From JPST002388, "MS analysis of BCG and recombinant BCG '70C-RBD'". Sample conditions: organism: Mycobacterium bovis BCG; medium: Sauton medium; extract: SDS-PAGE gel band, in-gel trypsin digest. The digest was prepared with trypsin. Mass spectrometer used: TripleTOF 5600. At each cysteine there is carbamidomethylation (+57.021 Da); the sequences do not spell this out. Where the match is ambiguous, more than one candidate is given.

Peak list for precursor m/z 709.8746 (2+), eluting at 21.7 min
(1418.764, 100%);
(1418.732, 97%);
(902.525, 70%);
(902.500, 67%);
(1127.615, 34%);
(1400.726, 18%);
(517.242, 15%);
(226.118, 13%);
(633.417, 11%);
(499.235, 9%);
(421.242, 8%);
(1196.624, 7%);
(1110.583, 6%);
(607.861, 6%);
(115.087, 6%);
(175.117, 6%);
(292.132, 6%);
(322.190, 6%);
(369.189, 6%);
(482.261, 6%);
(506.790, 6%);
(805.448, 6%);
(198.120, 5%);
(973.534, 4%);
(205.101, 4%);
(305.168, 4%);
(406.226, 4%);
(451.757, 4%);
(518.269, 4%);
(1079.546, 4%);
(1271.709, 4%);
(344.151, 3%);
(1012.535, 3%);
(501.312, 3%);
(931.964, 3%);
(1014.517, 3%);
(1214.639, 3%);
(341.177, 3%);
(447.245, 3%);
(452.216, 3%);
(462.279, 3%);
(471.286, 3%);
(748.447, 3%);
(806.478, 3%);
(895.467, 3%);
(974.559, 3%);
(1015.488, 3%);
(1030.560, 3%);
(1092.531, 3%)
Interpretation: FGSPQPGDVIVFR
Estimated probability: 99%
Molecular formula: C66H99N17O18
Calculated mass: 1417.7354 Da
Matched intensity: 50%
Bond coverage: 9 of 12
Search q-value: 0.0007
Precursor neutral mass: 1417.735 Da
Stretches of unproven order: F1-G2, V9-V11
Labelled peaks:
precursor+: 1418.732
y8+: 902.500
y10+: 1127.615
b5+: 517.242
y5+: 633.417
b5-H2O+: 499.235
y11-H2O+: 1196.624
y10-NH3+: 1110.583
y1+: 175.117
b3+: 292.132
y2+: 322.190
int PGDVI: 482.261
y9-H2O++: 506.790
y7+: 805.448
b2+: 205.101
y8++: 451.757
b11-H2O+: 1079.546
y11+: 1214.639
y6+: 748.447
y9+: 1030.560